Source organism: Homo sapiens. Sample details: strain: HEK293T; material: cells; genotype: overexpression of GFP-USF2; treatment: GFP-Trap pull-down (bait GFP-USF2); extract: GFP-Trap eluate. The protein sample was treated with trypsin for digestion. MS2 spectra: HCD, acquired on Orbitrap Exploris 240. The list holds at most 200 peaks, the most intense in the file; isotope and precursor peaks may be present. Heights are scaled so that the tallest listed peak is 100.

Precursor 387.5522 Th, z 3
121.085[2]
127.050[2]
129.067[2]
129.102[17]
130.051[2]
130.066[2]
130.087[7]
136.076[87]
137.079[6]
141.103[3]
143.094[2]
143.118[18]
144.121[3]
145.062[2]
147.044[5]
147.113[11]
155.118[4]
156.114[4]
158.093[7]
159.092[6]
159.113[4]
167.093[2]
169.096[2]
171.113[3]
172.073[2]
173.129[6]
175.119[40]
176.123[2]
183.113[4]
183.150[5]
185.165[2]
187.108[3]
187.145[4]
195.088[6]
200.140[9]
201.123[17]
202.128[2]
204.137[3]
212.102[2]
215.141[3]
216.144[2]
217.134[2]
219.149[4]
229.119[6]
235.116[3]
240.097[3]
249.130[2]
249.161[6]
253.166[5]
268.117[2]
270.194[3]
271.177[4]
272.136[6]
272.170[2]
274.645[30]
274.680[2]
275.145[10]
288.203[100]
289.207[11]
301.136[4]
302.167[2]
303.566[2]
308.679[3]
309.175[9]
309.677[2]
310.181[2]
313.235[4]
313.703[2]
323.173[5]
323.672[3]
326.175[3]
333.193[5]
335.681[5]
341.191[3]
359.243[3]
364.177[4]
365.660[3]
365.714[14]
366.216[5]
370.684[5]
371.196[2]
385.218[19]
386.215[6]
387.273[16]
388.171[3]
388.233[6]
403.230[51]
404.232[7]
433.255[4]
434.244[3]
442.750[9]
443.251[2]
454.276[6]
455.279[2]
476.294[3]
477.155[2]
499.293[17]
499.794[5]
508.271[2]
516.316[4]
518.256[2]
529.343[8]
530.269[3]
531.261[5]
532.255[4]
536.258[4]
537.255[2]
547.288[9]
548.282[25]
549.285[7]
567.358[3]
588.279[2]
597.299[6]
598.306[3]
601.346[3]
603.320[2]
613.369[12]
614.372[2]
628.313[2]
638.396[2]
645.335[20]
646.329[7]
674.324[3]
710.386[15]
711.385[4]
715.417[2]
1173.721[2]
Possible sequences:
#1 YLRDPIDLR | 0.99
Formula: C52H85N15O15
Error: -0.2 ppm
Explained intensity: 61%
Protein: Protein ecdysoneless homolog (ECD, O95905)
Organism: Homo sapiens
Stretches of unproven order: none
Fragment matches:
175.119: y1
288.203: y2
403.230: y3
516.316: y4
613.369: y5
442.750: y7++
499.293: y8++
433.255: b3
217.134: b3++
548.282: b4
274.645: b4++
645.335: b5
323.173: b5++
158.093: y1-NH3
270.194: y2-H2O
271.177: y2-NH3
385.218: y3-H2O
710.386: y6-H2O
530.269: b4-H2O
531.261: b4-NH3
628.313: b5-NH3
371.196: b6-NH3++
249.161: a2
201.123: internal ID-CO
229.119: internal ID
272.136: internal RD
136.076: immonium Y
137.079: immonium Y 13C
176.123: y1 13C
202.128: internal ID-CO 13C
275.145: b4++ 13C
289.207: y2 13C
323.672: b5++ 13C
404.232: y3 13C
443.251: y7++ 13C
499.794: y8++ 13C
549.285: b4 13C
614.372: y5 13C
711.385: y6-H2O 13C